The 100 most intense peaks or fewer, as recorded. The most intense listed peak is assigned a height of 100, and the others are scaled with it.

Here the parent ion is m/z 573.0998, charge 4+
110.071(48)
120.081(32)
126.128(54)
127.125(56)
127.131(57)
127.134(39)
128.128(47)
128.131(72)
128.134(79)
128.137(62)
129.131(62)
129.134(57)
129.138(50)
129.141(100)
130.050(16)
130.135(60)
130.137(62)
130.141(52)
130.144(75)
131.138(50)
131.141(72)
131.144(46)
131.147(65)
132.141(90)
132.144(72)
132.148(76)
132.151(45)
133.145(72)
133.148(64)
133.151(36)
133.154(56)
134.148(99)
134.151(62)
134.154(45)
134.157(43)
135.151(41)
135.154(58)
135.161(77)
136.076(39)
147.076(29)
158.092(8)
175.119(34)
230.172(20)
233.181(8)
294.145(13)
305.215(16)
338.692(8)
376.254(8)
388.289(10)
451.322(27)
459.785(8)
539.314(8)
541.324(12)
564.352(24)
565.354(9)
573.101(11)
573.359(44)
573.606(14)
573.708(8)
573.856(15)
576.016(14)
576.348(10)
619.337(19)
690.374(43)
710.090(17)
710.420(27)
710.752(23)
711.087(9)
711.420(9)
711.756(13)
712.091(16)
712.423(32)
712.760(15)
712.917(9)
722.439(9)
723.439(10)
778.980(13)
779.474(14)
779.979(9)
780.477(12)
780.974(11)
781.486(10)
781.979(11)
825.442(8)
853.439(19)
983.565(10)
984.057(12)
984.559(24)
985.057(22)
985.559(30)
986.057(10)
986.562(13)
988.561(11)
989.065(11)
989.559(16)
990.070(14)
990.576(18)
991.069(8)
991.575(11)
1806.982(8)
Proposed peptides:
#1 [+304.2071]-K[+304.2071]EPK[+304.2071]SQDIYLR (good, 95%)
Formula: C85[13C]21H176N20[15N]6O28 | Monoisotopic mass: 2288.3674 Da | Precursor error: +1.2 ppm | Matched intensity: 73% | Backbone bonds with an ion: 3 of 10 | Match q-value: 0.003 | From protein: Large ribosomal subunit protein eL18 (RPL18, Q07020) | Location: 16-26 | Order not fixed by the main ion series: K1-E2, P3-D7, I8-L10
What each peak is:
126.13 reporter
127.13 reporter
127.13 reporter
127.13 reporter
128.13 reporter
128.13 reporter
128.13 reporter
128.14 reporter
129.13 reporter
129.13 reporter
129.14 reporter
129.14 reporter
130.14 reporter
130.14 reporter
130.14 reporter
130.14 reporter
131.14 reporter
131.14 reporter
131.14 reporter
131.15 reporter
132.14 reporter
132.14 reporter
132.15 reporter
132.15 reporter
133.15 reporter
133.15 reporter
133.15 reporter
133.15 reporter
134.15 reporter
134.15 reporter
134.15 reporter
134.16 reporter
135.15 reporter
135.15 reporter
135.16 reporter
136.08 imm Y
158.09 y1-NH3
175.12 y1
305.22 cleaved tag
564.35 y4
565.35 y4 iso1
573.10 precursor 4+
576.02 b7 3+
576.35 b7 3+ iso1
712.42 y9 2+

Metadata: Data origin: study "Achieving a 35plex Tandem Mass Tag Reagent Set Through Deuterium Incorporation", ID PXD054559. Derived from Homo sapiens. The sample: material: cells. Enzyme used for proteolysis: trypsin. How were the ions fragmented? By HCD.